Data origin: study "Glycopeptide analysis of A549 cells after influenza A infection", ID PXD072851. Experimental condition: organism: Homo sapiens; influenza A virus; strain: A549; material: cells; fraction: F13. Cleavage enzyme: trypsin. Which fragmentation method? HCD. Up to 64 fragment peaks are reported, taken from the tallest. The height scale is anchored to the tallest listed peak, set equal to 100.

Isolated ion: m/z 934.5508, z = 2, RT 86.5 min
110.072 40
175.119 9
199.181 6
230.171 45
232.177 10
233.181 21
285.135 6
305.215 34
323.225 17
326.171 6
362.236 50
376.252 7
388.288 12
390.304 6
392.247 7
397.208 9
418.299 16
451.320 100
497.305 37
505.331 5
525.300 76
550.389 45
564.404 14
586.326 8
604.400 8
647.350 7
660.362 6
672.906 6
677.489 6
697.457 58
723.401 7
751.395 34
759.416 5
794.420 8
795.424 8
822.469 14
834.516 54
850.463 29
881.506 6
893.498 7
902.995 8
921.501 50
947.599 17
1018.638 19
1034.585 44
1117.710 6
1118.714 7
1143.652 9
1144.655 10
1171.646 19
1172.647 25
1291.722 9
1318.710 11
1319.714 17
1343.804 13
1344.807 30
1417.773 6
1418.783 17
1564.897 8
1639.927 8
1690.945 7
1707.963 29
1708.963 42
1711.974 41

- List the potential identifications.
  [TMTpro]-GYPEVALHFVK[TMTpro] [99%]

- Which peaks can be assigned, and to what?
  110.072 is imm. H, 285.135 is internal HF, 305.215 is tag ion, 326.171 is internal PEV, 362.236 is b1, 397.208 is internal PEVA, 451.320 is y1, 497.305 is a2, 525.300 is b2, 550.389 is y2, 586.326 is b8 2+, 647.350 is internal PEVALH, 697.457 is y3, 723.401 is a4, 751.395 is b4, 822.469 is a5, 834.516 is y4, 850.463 is b5, 921.501 is b6, 947.599 is y5, 1018.638 is y6, 1034.585 is b7, 1117.710 is y7, 1118.714 is y7 M+1, 1143.652 is a8, 1144.655 is a8 M+1, 1171.646 is b8, 1172.647 is b8 M+1, 1318.710 is b9, 1319.714 is b9 M+1, 1343.804 is y9, 1417.773 is b10

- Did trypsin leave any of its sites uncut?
  Zero.